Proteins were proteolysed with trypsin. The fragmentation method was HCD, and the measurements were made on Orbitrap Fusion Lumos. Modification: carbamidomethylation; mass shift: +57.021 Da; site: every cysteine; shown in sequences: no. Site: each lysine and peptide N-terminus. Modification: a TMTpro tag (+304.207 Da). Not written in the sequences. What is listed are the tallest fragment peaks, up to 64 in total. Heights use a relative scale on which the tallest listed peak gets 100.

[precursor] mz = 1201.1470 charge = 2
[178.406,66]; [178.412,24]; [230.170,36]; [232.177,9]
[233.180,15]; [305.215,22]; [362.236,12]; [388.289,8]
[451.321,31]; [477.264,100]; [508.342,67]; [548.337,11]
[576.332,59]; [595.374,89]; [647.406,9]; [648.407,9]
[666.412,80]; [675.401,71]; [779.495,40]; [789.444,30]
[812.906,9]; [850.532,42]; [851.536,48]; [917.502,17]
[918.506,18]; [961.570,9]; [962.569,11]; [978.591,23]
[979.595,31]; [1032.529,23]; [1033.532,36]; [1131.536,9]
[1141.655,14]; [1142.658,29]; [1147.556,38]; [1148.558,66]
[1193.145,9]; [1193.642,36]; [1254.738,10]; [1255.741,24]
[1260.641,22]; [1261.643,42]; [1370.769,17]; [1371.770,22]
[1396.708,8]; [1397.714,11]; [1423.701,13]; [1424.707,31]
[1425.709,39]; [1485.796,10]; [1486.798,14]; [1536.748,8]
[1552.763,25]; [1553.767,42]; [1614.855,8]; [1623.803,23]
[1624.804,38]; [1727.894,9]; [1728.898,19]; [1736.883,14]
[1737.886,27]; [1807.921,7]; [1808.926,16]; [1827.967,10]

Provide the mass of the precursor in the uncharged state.
Result 2400.279 Da; calc: (m/z − 1.00728) × 2.

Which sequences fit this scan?
1) GDVVNQDDLYQALASGK	almost certain, 99%

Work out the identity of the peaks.
* 305.215 = whole tag
* 362.236 = b1
* 451.321 = y1
* 477.264 = b2
* 508.342 = y2
* 548.337 = a3
* 576.332 = b3
* 595.374 = y3
* 647.406 = a4
* 648.407 = y4-H2O
* 666.412 = y4
* 675.401 = b4
* 779.495 = y5
* 789.444 = b5
* 850.532 = y6
* 917.502 = b6
* 918.506 = b6 isotope
* 961.570 = y7-NH3
* 978.591 = y7
* 1032.529 = b7
* 1141.655 = y8
* 1147.556 = b8
* 1254.738 = y9
* 1260.641 = b9
* 1423.701 = b10
* 1808.926 = y14-NH3

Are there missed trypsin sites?
None were missed.

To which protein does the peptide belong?
Glyoxylate reductase/hydroxypyruvate reductase (GRHPR, Q9UBQ7), residues 246 to 262.

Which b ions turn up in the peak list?
b1, b2, b3, b4, b5, b6, b7, b8, b9 and b10.

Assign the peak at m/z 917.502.
m/z 917.502, ion b6, the first 6 residues (GDVVNQ), charge 1+.